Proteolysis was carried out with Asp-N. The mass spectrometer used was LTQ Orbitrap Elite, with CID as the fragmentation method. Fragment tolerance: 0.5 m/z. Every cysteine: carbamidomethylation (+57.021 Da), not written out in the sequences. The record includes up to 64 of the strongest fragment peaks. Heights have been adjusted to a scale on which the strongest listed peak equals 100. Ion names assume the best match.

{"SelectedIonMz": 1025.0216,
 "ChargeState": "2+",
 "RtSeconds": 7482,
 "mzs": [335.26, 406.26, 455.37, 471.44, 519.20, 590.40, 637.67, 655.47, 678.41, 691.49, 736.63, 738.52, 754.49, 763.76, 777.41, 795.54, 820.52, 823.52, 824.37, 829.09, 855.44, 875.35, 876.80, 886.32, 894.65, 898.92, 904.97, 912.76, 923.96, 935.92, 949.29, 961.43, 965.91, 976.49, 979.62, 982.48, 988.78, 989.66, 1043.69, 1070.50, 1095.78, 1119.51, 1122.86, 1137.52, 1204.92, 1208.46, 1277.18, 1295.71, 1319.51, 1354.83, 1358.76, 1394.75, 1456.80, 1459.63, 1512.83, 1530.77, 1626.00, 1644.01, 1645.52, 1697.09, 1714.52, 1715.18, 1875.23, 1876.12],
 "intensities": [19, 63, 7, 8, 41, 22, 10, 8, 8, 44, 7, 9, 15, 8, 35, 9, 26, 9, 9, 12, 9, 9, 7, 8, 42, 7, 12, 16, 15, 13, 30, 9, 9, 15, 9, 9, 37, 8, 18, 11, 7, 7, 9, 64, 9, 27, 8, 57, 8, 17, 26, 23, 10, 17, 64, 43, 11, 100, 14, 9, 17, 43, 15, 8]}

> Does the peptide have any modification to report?
Modifications to report: none.

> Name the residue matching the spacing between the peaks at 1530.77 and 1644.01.
It works out to 113.24, which fits leucine or isoleucine (L/I) (residue mass 113.08).

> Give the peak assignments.
335.26,y2
406.26,y3
519.20,y4
590.40,y5
691.49,y6
820.52,y7
949.29,y8
1137.52,y10
1208.46,y11
1295.71,y12
1394.75,y13
455.37,b4
655.47,b6
754.49,b7
912.76,b9
1043.69,b10
1358.76,b13
1459.63,b14
1530.77,b15
1644.01,b16
1715.18,b17
1875.23,b18
1119.51,y10-H2O
738.52,y14-H2O 2+
637.67,b6-H2O
736.63,b7-H2O
823.52,b8-H2O
894.65,b9-H2O
1512.83,b15-H2O
1626.00,b16-H2O
1697.09,b17-H2O
1876.12,b18 13C

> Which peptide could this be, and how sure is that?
{"DLIITVVSAMGEETALACR": "very high"}